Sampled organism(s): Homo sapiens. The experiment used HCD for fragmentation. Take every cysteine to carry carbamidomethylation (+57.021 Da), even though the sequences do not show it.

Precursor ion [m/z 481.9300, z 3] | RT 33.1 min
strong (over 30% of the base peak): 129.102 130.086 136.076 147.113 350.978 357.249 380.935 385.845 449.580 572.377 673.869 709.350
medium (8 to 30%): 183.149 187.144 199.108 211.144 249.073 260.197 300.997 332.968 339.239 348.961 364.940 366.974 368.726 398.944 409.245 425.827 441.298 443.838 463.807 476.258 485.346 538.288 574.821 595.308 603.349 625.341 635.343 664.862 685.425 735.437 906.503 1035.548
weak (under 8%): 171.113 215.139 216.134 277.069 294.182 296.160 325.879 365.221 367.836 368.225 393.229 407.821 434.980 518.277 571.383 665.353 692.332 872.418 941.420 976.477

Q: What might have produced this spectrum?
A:
1. PPTLEGNYSKPLK	0.90

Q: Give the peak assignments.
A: 129.102 [y_1-H2O+]; 130.086 [y_1-NH3+]; 136.076 [imm. Y]; 147.113 [y_1+]; 171.113 [internal PT-CO]; 183.149 [internal PL-CO]; 187.144 [internal TL-CO]; 199.108 [internal PT]; 211.144 [internal PL]; 215.139 [internal TL]; 216.134 [internal SK]; 260.197 [y_2+]; 296.160 [b_3+]; 339.239 [y_3-H2O+]; 357.249 [y_3+]; 368.225 [y_6++]; 409.245 [b_4+]; 449.580 [y_12+++]; 476.258 [p-NH3+++]; 485.346 [y_4+]; 518.277 [y_9++]; 538.288 [b_5+]; 572.377 [y_5+]; 574.821 [y_10++]; 595.308 [b_6+]; 625.341 [y_11++]; 664.862 [y_12-H2O++]; 665.353 [y_12-NH3++]; 673.869 [y_12++]; 692.332 [b_7-NH3+]; 709.350 [b_7+]; 735.437 [y_6+]; 872.418 [b_8+]; 906.503 [y_8+]; 1035.548 [y_9+]